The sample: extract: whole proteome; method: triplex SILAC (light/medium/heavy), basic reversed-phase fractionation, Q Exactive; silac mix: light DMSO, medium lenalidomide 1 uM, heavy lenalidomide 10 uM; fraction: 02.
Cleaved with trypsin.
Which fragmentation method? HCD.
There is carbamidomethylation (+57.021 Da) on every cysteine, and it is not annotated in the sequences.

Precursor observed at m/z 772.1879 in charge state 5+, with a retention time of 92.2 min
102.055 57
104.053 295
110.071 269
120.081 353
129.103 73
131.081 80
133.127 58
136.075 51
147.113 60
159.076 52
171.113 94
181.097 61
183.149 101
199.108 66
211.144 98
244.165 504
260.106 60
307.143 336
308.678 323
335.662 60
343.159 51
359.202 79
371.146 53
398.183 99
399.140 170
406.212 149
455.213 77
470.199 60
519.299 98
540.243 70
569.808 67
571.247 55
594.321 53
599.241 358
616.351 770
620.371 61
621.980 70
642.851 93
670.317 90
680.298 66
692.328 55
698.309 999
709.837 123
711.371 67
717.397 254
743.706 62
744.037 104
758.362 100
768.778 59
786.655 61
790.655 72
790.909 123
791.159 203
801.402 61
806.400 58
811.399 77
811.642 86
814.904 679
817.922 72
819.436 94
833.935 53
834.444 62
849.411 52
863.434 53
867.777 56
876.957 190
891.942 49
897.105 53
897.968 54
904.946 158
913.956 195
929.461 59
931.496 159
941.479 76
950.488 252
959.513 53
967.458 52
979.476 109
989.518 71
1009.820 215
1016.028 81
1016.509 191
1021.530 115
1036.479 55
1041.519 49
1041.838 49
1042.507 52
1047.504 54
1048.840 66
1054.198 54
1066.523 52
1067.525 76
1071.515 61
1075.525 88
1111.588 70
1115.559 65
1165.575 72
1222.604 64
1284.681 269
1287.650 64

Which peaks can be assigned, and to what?
102.055 immonium E, 104.053 immonium M, 110.071 immonium H, 120.081 immonium F, 129.103 y1-H2O, 131.081 a2, 147.113 y1, 159.076 b2, 171.113 PT-CO internal, 181.097 PT-H2O internal, 183.149 PL-CO internal, 199.108 PT internal, 211.144 PL internal, 260.106 VC internal, 307.143 y2, 308.678 y5²⁺, 359.202 y6²⁺, 398.183 b8²⁺, 406.212 y3, 455.213 PLDE internal, 470.199 b5, 519.299 y4, 571.247 a6, 594.321 y10²⁺, 599.241 b6, 616.351 y5, 642.851 y11²⁺, 670.317 a7, 680.298 b7-H2O, 698.309 b7, 709.837 b14²⁺, 711.371 y12²⁺, 717.397 y6, 743.706 y19³⁺, 744.037 y19³⁺ iso1, 758.362 b15²⁺, 768.778 parent-NH3⁵⁺, 806.400 b16-NH3²⁺, 814.904 b16²⁺, 863.434 b17²⁺, 876.957 y15²⁺, 904.946 b18-H2O²⁺, 913.956 b18²⁺, 941.479 y16-H2O²⁺, 950.488 y16²⁺, 959.513 y8, 979.476 b19²⁺, 1009.820 b28³⁺, 1021.530 y27³⁺, 1036.479 b11, 1047.504 b29³⁺, 1066.523 y18²⁺, 1284.681 y11

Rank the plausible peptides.
- SASSHEVPPGSPREPLPTMFSMLHPLDEITPLVCK - confident, 99%

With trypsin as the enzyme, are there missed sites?
The count is 1, after R13.